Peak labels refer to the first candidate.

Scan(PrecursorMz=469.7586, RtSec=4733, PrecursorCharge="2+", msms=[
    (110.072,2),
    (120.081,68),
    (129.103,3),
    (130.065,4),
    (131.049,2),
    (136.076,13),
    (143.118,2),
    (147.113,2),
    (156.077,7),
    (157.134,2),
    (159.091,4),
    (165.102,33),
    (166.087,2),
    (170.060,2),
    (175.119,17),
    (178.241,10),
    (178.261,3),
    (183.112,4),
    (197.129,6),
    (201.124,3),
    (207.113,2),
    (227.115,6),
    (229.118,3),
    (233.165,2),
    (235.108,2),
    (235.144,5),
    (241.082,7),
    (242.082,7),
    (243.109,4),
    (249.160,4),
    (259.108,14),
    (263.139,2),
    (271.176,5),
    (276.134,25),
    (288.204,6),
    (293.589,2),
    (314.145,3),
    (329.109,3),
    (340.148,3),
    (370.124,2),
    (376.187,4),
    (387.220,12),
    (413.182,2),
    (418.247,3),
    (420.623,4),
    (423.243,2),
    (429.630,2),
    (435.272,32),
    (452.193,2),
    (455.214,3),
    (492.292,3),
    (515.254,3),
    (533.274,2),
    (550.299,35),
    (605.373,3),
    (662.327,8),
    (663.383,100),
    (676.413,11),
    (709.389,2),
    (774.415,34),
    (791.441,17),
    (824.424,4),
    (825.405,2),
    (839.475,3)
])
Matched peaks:
y1 +R: 175.119
y2 +I: 288.204
y3 +F: 435.272
y4 +D: 550.299
y5 +I: 663.383
y6 +Q: 791.441
b2 +FQ: 276.134
y2-NH3: 271.176
y3-NH3: 418.247
y4-NH3: 533.274
y6-NH3: 774.415
y6-H2O^2+: 387.220
b2-NH3: 259.108
ID-CO internal: 201.124
ID internal: 229.118
IDF internal: 376.187
imm(F): 120.081
What it could be:
- FQIDFIR: very strong, 99%
Modified residues: none; Monoisotopic mass: 937.5022 Da; Matched intensity: 64%; Bonds covered: 6 of 6; Residues the ladder does not order: none

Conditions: This sample is of Moorella thermoacetica ATCC 39073 origin. The sample: strain: ATCC 39073. Digestion was done with trypsin. The spectra come from Orbitrap Fusion Lumos, and fragmentation was by HCD.